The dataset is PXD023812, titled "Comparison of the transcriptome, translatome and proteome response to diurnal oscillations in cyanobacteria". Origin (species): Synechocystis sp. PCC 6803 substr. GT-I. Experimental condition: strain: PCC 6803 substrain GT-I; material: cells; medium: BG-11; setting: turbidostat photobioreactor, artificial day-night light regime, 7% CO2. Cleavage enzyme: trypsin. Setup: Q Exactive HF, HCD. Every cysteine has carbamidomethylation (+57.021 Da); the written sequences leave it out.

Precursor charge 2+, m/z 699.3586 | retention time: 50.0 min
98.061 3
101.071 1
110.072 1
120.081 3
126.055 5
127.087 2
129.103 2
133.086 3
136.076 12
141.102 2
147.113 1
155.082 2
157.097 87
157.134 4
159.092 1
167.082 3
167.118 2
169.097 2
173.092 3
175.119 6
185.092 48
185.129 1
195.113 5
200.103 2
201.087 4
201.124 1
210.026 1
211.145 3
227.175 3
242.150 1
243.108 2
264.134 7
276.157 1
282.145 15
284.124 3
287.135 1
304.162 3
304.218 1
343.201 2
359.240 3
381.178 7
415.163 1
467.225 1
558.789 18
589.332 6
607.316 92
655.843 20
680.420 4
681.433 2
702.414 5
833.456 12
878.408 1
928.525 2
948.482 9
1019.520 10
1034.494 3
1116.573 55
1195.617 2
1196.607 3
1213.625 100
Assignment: SPPPADMLTELAR
Chance of being right: 0.99
Also possible: nothing close
Modified residues: none
Precursor mass error: +0.4 ppm
Bonds covered: 10 of 12
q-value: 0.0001
From protein: Histidine biosynthesis bifunctional protein HisIE (hisI, P74755)
Neutral mass: 1396.703 Da
Explained peaks:
1213.625  y11
607.316  y11^2
157.097  a2
1116.573  y10
185.092  b2
655.843  y12^2
558.789  y10^2
282.145  b3
833.456  y7
1019.520  y9
948.482  y8
264.134  b3-H2O
381.178  internal-PPAD
175.119  y1
589.332  y5
702.414  y6
195.113  internal-PP
157.134  internal-LA-CO
359.240  y3
1196.607  y11-NH3
284.124  internal-PAD
167.082  b2-H2O
169.097  internal-PA
141.102  internal-PA-CO
1195.617  y11-H2O
343.201  y6-NH3^2
167.118  internal-PP-CO
185.129  internal-LA
415.163  internal-PADM